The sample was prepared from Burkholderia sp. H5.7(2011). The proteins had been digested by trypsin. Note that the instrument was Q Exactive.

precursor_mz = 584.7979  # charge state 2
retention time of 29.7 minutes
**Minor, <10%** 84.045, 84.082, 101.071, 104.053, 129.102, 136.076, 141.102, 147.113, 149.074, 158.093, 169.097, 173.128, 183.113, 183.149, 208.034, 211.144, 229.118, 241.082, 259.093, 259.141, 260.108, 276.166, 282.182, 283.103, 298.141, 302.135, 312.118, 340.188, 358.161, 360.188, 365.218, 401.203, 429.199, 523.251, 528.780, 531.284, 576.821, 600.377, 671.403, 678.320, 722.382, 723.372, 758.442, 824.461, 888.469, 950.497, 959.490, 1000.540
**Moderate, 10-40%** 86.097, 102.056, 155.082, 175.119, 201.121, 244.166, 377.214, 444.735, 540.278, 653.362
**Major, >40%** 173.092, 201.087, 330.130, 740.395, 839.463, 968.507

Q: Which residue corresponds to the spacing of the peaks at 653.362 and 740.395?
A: Difference 87.033, in line with serine (S) (residue mass 87.032).

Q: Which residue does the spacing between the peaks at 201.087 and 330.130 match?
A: The gap is 129.043, which matches glutamate (E), residue mass 129.043.

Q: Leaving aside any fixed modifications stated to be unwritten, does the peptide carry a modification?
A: No, nothing to report.

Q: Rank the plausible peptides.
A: AEEVSLYTTR [confident, 99%]

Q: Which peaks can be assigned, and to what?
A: 84.045 (E-18 immonium); 86.097 (L/I immonium); 102.056 (E immonium); 136.076 (Y immonium); 158.093 (y1-17); 173.092 (a2); 175.119 (y1); 201.087 (b2); 229.118 (int. EV); 241.082 (int. EE-18); 259.093 (int. EE); 259.141 (y2-17); 276.166 (y2); 302.135 (a3); 312.118 (b3-18); 330.130 (b3); 358.161 (int. EEV); 360.188 (y3-17); 377.214 (y3); 401.203 (a4); 429.199 (b4); 523.251 (y4-17); 540.278 (y4); 653.362 (y5); 722.382 (y6-18); 723.372 (y6-17); 740.395 (y6); 839.463 (y7); 950.497 (y8-18); 968.507 (y8)

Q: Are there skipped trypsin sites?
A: None.

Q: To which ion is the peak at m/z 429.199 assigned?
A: Ion b4 is the peak at m/z 429.199: the first 4 residues (AEEV), charge 1+.

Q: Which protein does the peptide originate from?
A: Iron ABC transporter substrate-binding protein (DPR02_12680, A0AAQ0FDE4, Burkholderia cepacia), residues 29 to 38 (shared; other genes: 12).

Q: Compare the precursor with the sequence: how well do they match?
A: The error is +3.5 ppm, given a calculated m/z of 584.7959.